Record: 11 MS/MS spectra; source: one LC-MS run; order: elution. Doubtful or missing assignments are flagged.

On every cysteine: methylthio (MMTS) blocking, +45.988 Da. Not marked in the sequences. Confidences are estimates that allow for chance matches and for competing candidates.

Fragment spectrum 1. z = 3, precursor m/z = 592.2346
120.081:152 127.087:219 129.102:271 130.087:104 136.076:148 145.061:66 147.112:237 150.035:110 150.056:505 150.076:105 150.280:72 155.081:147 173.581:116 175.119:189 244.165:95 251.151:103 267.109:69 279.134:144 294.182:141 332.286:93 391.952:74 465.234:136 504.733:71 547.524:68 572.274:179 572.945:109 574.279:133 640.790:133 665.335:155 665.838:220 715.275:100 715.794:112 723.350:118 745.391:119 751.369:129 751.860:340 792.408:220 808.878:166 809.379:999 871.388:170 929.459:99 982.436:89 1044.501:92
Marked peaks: y1 at 147.112, y2 at 294.182, y7 at 871.388, y8^2 at 504.733, y12^2 at 640.790, y13^2 at 715.275, b2 at 145.061, y1-H2O at 129.102, y1-NH3 at 130.087, immonium F at 120.081, immonium Y at 136.076
Proposed peptides:
* GSSNCGGGTHGYNNEFK (confidence 90%)
Observed mass: 1773.682 Da
Stretches of unproven order: G1-S2, S3-N4, G6-T9, G11-E15

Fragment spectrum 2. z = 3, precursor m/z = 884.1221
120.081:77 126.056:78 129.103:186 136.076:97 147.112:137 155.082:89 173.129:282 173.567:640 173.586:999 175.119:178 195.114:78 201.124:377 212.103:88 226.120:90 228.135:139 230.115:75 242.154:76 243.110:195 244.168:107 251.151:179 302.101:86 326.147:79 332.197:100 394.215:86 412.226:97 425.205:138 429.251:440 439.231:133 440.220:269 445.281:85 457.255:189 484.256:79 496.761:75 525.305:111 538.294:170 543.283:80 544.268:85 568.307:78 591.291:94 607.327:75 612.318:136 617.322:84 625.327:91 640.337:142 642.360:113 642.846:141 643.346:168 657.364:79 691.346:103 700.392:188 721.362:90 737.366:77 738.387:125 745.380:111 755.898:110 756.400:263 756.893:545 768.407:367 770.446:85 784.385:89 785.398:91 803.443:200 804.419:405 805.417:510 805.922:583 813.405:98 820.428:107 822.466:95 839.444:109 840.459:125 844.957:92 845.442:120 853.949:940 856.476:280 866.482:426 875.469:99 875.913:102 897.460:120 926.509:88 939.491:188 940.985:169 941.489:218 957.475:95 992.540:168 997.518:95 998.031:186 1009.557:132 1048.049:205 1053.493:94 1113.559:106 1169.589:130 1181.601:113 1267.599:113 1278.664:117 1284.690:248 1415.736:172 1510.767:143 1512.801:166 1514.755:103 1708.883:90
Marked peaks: y1 at 147.112, y3 at 332.197, y4 at 429.251, y5 at 543.283, y7 at 768.407, y8 at 839.444, y10 at 1009.557, y12 at 1181.601, y14 at 1415.736, y15 at 1512.801, y15^2 at 756.893, y16^2 at 805.417, y17^2 at 853.949, y18^2 at 897.460, y19^2 at 940.985, y20^2 at 997.518, y21^2 at 1048.049, b2 at 201.124, b6 at 657.364, b7 at 770.446, y1-H2O at 129.103, y4-NH3 at 412.226, y9-NH3^2 at 440.220, y10-NH3 at 992.540, y10-NH3^2 at 496.761, y17-NH3^2 at 845.442, b5-H2O at 538.294, b6-NH3 at 640.337, b8-NH3 at 840.459, b9-H2O at 926.509, a2 at 173.129, int(GAP) at 226.120, int(LGA) at 242.154, int(NPN) at 326.147, y16^2 13C at 805.922, y19^2 13C at 941.489
Proposed peptides:
* SLINQTLSSPPPPHGDLGAPQNPNAK (confidence 99%)
Observed mass: 2649.344 Da
Stretches of unproven order: S1-L2, I3-Q5, P13-H14, G15-D16, L17-G18, P20-Q21, N24-A25

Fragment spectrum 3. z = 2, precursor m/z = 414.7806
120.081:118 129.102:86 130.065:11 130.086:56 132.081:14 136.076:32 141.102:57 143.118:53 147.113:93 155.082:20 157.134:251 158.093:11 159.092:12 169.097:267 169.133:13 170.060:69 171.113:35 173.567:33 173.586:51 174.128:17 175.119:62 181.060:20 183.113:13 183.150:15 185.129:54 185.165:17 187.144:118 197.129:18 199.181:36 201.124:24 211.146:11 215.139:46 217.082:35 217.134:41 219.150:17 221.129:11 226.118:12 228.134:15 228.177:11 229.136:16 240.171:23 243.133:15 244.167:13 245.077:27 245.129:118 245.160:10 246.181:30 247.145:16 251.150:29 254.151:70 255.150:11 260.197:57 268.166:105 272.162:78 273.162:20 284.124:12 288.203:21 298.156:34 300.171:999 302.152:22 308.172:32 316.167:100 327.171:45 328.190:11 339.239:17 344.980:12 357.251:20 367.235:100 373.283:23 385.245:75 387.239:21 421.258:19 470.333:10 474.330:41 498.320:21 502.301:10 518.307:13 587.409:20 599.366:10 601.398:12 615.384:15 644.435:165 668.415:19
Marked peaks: y1 at 147.113, y2 at 260.197, y3 at 373.283, y4 at 474.330, y5 at 587.409, y6 at 644.435, b2 at 185.129, y1-H2O at 129.102, y1-NH3 at 130.086, a2 at 157.134
Proposed peptides:
* ALGITLIK (confidence 99%)
Observed mass: 827.547 Da
Stretches of unproven order: A1-L2

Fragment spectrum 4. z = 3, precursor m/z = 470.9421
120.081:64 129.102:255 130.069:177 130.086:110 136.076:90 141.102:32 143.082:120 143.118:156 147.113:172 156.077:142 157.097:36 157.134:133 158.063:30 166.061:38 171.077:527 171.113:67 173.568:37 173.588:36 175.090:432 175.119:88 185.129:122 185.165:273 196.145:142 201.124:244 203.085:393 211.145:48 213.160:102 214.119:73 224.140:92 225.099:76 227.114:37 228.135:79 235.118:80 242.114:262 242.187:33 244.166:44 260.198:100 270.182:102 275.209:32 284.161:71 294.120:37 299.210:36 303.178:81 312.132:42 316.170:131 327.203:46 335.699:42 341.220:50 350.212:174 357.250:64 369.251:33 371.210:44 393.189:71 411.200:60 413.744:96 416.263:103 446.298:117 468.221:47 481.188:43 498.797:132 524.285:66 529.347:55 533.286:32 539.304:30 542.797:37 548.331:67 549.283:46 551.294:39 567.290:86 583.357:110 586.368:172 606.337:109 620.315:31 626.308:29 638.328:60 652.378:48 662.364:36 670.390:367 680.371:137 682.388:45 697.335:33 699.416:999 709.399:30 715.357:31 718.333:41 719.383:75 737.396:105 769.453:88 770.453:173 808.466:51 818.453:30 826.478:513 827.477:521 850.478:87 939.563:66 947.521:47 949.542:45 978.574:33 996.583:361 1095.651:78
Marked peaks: y1 at 147.113, y2 at 260.198, y4 at 446.298, y5 at 583.357, y6 at 670.390, y6^2 at 335.699, y7 at 769.453, y8 at 826.478, y8^2 at 413.744, y9 at 939.563, y10 at 996.583, y10^2 at 498.797, y11 at 1095.651, y11^2 at 548.331, b2 at 203.085, b3 at 316.170, y1-H2O at 129.102, y1-NH3 at 130.086, y2-H2O at 242.187, y6-H2O at 652.378, y8-H2O at 808.466, y10-H2O at 978.574, b10-H2O at 947.521, a2 at 175.090, int(GLG) at 228.135, int(LVG) at 270.182, int(SHS-H2O) at 294.120, int(SHS) at 312.132, int(VGLG) at 327.203, int(ALVG) at 341.220, int(VSHS) at 411.200, y8 13C at 827.477
Proposed peptides:
* MALVGLGVSHSVLK (confidence 99%)
Observed mass: 1409.804 Da
Stretches of unproven order: M1-A2, S11-V12

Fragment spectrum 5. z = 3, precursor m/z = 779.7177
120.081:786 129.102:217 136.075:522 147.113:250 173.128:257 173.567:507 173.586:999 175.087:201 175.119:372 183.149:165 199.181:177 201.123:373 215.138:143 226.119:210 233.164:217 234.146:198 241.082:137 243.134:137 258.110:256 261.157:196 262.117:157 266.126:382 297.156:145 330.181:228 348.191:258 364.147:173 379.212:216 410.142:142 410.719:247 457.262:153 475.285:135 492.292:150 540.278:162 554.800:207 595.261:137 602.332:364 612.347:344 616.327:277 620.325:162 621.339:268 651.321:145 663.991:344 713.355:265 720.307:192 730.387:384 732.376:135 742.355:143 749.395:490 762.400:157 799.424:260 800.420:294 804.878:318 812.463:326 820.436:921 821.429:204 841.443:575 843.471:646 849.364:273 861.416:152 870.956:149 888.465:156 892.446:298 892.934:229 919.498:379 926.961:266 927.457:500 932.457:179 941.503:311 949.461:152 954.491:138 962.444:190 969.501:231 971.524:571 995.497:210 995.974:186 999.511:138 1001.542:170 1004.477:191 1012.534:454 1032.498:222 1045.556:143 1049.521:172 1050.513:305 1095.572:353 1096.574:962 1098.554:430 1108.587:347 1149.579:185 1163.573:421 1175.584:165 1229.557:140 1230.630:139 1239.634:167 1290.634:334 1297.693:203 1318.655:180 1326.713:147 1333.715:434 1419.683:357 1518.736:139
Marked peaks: y1 at 175.119, y5 at 602.332, y6 at 730.387, y7 at 843.471, y8 at 971.524, y9 at 1108.587, y9^2 at 554.800, y10 at 1239.634, y10^2 at 620.325, y15^2 at 926.961, y16^2 at 995.497, y16^3 at 663.991, b2 at 201.123, b3 at 348.191, b4^2 at 243.134, b10 at 1229.557, y6-NH3 at 713.355, y8-NH3 at 954.491, y13-NH3^2 at 804.878, y14-NH3^2 at 861.416, b3-H2O at 330.181, a2 at 173.128, int(HQL) at 379.212, immonium F at 120.081, y15^2 13C at 927.457
Proposed peptides:
* LSFHNLQEEMHQLQGQLER (confidence 99%)
Observed mass: 2336.131 Da
Stretches of unproven order: L1-S2, N5-E9, G15-E18
Probably co-isolated: GFGFVTFADPASVDK [z=2] - y1 at 147.113, b3 at 262.117, y9 at 949.461, y10 at 1050.513, y11 at 1149.579

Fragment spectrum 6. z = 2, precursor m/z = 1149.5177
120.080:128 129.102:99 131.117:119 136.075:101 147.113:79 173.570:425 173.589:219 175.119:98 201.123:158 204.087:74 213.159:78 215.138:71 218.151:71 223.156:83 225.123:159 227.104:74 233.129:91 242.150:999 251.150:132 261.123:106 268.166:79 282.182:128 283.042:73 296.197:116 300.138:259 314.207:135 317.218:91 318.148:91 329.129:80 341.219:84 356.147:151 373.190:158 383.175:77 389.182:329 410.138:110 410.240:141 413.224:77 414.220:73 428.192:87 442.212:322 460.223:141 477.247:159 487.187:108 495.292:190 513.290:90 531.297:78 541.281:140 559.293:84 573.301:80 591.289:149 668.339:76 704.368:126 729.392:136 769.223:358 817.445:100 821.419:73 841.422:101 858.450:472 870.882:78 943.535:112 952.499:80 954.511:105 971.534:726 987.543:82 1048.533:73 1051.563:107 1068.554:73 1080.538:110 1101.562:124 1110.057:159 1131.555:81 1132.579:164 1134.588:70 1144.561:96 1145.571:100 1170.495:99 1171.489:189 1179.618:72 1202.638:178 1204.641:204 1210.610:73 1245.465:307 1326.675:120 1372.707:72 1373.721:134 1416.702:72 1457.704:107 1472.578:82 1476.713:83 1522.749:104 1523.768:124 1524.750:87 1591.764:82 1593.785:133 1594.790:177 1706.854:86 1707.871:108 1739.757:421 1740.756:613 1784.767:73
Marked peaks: y2 at 283.042, y6 at 769.223, y10 at 1245.465, y12 at 1472.578, y15 at 1739.757, b2 at 242.150, b3 at 373.190, b4 at 460.223, b5 at 559.293, b2-NH3 at 225.123, b4-H2O at 442.212, b5-H2O at 541.281, a5 at 531.297, int(PGI) at 268.166, int(MSV-H2O) at 300.138, int(MSV) at 318.148, int(ILN) at 341.219, int(PEE) at 356.147, int(PHEI) at 477.247, int(PEEM) at 487.187, int(PGILN) at 495.292, y15 13C at 1740.756
Proposed peptides:
* LQMSVPGILNPHEIPEEMCD (confidence 90%)
Observed mass: 2297.021 Da
Stretches of unproven order: L1-Q2, P6-I8, L9-N10, P11-I14, P15-M18, C19-D20
Probably co-isolated: TTPYQIACGISQGLADNTVVAK [z=2] - y1 at 147.113, y2 at 218.151, y3 at 317.218, y8 at 817.445, y10 at 987.543, y12 at 1202.638

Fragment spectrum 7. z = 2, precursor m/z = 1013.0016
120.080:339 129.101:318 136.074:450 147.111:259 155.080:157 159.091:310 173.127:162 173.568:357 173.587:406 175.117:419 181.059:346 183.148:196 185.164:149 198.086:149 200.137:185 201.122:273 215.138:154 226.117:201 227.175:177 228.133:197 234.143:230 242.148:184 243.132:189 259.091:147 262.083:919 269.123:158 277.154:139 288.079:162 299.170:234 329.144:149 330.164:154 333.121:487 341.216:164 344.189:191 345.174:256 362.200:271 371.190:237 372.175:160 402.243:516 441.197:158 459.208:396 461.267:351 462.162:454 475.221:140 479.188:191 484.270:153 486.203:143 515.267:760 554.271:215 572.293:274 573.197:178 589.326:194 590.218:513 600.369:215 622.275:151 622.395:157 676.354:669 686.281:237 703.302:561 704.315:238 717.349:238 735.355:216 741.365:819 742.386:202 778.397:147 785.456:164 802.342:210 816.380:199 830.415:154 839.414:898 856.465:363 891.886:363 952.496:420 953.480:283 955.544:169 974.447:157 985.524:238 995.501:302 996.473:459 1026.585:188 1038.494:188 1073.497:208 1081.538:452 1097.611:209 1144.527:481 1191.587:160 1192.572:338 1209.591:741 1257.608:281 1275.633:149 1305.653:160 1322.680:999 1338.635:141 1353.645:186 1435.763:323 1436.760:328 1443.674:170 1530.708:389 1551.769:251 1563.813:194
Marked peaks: y1 at 147.111, y2 at 234.143, y3 at 362.200, y4 at 461.267, y5 at 589.326, y6 at 676.354, y7 at 839.414, y8 at 952.496, y9 at 1081.538, y10 at 1209.591, y11 at 1322.680, y12 at 1435.763, y13 at 1563.813, b2 at 262.083, b3 at 333.121, b4 at 462.162, b5 at 590.218, b6 at 703.302, b7 at 816.380, b9 at 1073.497, y1-H2O at 129.101, y3-H2O at 344.189, y3-NH3 at 345.174, y5-NH3 at 572.293, y10-H2O at 1191.587, y10-NH3 at 1192.572, y11-NH3 at 1305.653, b2-CH4SO at 198.086, b3-CH4SO at 269.123, b5-NH3 at 573.197, b6-NH3 at 686.281, int(AEQ) at 329.144, int(EQI) at 371.190, int(EQII) at 484.270, immonium Y at 136.074, y12 13C at 1436.760
Proposed peptides:
* NM[Oxidation]AEQIIQEIYSQVQSK (confidence 99%)
Observed mass: 2023.989 Da
Stretches of unproven order: N1-M2

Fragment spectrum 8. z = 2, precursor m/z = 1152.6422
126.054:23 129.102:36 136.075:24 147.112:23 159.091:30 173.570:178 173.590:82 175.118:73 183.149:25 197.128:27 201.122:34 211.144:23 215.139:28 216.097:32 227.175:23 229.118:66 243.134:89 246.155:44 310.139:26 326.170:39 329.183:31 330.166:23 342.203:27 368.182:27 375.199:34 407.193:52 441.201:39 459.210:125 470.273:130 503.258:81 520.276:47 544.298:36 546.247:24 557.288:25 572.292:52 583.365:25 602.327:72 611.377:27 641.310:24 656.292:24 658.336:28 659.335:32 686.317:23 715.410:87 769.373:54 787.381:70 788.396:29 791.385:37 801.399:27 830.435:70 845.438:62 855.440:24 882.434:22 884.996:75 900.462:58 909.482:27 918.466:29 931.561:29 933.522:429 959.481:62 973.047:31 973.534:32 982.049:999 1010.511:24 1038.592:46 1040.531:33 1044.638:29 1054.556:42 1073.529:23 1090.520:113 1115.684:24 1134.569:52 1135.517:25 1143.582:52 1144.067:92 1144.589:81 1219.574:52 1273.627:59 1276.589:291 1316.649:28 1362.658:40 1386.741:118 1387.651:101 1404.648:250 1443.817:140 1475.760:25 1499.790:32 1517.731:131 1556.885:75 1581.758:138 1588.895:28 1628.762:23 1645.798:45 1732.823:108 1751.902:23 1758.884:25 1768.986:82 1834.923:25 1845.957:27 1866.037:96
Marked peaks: y1 at 175.118, y8 at 931.561, y9 at 1044.638, y10 at 1115.684, y14 at 1443.817, y17 at 1768.986, y17^2 at 884.996, y18 at 1866.037, y18^2 at 933.522, y19^2 at 982.049, y20^2 at 1038.592, b2 at 229.118, b3 at 342.203, y19-H2O^2 at 973.047, y19-NH3^2 at 973.534, a2 at 201.122, int(PPD) at 310.139, int(PDL) at 326.170, int(LSQ) at 329.183, int(PPPD) at 407.193, int(PPPDL) at 520.276
Proposed peptides:
* VELPPPDLGPSSALSQTLTLLR (confidence 90%)
Observed mass: 2303.270 Da
Stretches of unproven order: V1-E2, P6-L8, G9-S12, S15-L21

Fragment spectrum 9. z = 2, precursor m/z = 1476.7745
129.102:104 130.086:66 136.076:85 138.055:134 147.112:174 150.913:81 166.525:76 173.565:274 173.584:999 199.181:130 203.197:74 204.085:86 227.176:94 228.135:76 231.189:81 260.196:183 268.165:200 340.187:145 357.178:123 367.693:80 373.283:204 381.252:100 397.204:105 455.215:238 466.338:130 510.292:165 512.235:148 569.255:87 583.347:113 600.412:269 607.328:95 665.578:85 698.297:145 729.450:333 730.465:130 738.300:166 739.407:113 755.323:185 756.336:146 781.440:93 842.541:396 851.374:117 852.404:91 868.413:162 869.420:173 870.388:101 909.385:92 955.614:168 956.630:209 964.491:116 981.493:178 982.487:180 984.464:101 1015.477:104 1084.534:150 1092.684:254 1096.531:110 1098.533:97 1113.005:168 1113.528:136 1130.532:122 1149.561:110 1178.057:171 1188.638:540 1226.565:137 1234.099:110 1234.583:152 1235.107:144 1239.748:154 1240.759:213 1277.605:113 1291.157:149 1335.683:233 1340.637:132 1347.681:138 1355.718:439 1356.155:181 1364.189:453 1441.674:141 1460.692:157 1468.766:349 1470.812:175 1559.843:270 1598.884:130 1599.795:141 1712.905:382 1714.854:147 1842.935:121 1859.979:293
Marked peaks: y1 at 147.112, y2 at 260.196, y3 at 373.283, y5 at 600.412, y6 at 729.450, y7 at 842.541, y8 at 955.614, y9 at 1092.684, y10 at 1239.748, b2 at 227.176, b4 at 381.252, b9 at 981.493, b21^2 at 1234.099, y1-H2O at 129.102, y1-NH3 at 130.086, a2 at 199.181, y10 13C at 1240.759
Proposed peptides:
* IIGPLEDNELFNQDDFHLLENIILK (confidence 99%)
Observed mass: 2951.534 Da
Stretches of unproven order: G3-P4, L5-E9, L10-D15

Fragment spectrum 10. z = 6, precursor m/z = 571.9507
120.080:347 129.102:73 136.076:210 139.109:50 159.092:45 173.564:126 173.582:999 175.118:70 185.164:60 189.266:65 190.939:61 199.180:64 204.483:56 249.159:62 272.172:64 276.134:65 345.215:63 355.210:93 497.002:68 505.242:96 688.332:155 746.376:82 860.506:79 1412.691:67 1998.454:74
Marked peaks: y3 at 355.210, y6 at 688.332, b2 at 276.134, b5 at 505.242, b8 at 746.376, y1-H2O at 129.102, immonium F at 120.080, immonium Y at 136.076
Proposed peptides:
* FQSAAIGALQEASEAYLVGLFEDTNLCAIHAK (confidence 60%)
Observed mass: 3425.661 Da

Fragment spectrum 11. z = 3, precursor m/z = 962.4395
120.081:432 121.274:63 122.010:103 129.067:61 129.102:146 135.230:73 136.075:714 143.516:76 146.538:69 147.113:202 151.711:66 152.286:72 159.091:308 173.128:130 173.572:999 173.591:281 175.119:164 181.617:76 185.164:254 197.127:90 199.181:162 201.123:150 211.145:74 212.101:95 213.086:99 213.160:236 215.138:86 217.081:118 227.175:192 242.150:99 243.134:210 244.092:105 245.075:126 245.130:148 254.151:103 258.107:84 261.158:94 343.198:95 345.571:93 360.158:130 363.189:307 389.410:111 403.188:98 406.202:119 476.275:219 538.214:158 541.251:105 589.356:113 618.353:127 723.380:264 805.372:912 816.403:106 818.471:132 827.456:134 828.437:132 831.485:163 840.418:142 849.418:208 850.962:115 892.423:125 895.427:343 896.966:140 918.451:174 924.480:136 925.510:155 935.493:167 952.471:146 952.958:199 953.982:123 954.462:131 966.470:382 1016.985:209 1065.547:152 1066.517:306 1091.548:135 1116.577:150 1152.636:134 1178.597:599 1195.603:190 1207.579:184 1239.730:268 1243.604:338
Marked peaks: y1 at 147.113, y3 at 363.189, y4 at 476.275, y5 at 589.356, y7 at 831.485, y10 at 1178.597, b2 at 213.160, b5 at 618.353, b7 at 818.471, y1-H2O at 129.102, a2 at 185.164, immonium Y at 136.075
Proposed peptides:
* LVLEYLSACDECYISEMELLLSEK (confidence 90%)
Observed mass: 2884.297 Da
Stretches of unproven order: L1-V2, L3-Y5, L6-S7, A8-I14, S15-M17, E18-L19, S22-E23

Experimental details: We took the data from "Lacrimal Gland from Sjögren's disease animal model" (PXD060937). Taxon: Mus musculus. Experimental condition: material: lacrimal gland; strain: NOR/LtJ (NOD-derived); health: Sjögren's disease model (dry eye); time: 38 weeks of age; extract: urea lysate, S-Trap tryptic digest. Digestion: trypsin. Fragment spectra were generated by HCD and measured on Orbitrap Fusion ETD.